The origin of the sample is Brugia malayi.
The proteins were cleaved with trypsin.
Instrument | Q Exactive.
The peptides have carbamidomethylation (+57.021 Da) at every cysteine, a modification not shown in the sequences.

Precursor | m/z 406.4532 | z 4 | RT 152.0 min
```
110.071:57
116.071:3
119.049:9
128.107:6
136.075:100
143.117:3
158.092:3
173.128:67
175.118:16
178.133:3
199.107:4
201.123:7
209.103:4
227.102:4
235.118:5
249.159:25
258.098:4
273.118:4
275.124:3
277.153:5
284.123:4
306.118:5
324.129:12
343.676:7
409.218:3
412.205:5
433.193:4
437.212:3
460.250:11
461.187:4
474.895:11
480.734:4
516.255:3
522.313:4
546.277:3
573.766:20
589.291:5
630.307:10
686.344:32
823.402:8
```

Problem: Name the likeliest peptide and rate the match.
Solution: SLYLDAHHPEGLDR (near certain, 99%)

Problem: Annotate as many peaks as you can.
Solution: [(110.071, "imm. H"), (136.075, "imm. Y"), (158.092, "y1-NH3"), (173.128, "a2"), (175.118, "y1"), (199.107, "PE-CO internal"), (201.123, "b2"), (209.103, "AH internal"), (227.102, "PE internal"), (235.118, "HP internal"), (249.159, "LY-CO internal"), (273.118, "y2-NH3"), (275.124, "HH internal"), (277.153, "LY internal"), (284.123, "PEG internal"), (324.129, "DAH internal"), (343.676, "y6^2"), (412.205, "y7^2"), (437.212, "LDAH internal"), (460.250, "y4"), (461.187, "DAHH internal"), (474.895, "y12^3"), (480.734, "y8^2"), (516.255, "y9^2"), (573.766, "y10^2"), (589.291, "y5"), (630.307, "y11^2"), (686.344, "y6"), (823.402, "y7")]

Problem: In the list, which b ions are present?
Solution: b2.

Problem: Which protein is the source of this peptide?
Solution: Prion-like-, putative (Bma-ketn-1, A0A4E9FQM8), residues 1364 to 1377.